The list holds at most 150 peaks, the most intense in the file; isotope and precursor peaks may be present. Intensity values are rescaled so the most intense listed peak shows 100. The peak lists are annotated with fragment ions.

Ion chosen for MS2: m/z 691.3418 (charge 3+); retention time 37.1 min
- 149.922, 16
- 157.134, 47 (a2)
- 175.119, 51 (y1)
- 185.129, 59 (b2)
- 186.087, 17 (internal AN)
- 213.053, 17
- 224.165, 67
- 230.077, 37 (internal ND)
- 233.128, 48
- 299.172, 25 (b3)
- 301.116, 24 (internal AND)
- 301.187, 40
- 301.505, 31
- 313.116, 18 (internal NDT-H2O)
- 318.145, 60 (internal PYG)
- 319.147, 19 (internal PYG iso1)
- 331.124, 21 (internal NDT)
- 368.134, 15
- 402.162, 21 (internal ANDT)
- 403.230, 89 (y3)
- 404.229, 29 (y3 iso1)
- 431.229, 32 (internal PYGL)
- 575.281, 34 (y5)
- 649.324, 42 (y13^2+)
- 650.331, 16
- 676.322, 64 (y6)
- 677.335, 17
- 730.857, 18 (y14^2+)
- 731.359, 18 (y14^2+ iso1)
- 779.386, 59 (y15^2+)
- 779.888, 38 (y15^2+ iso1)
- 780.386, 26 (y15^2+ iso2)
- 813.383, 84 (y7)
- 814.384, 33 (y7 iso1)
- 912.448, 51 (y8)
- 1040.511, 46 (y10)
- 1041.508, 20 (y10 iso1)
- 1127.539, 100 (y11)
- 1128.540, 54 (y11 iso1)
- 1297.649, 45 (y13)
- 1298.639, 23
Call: IANDTPYGLSGAVHTGDVER, 0.99
Mods: none; Molecular formula: C88H138N26O32; Calculated mass: 2070.9970 Da; Share of listed intensity explained: 81%; Source protein: Aldehyde dehydrogenase family protein (OGH68_20345, A0ABY6I9A5)

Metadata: Taxonomy: Streptomyces peucetius subsp. caesius. Digestion protease: trypsin. Fragment spectra were generated by HCD and measured on Q Exactive HF.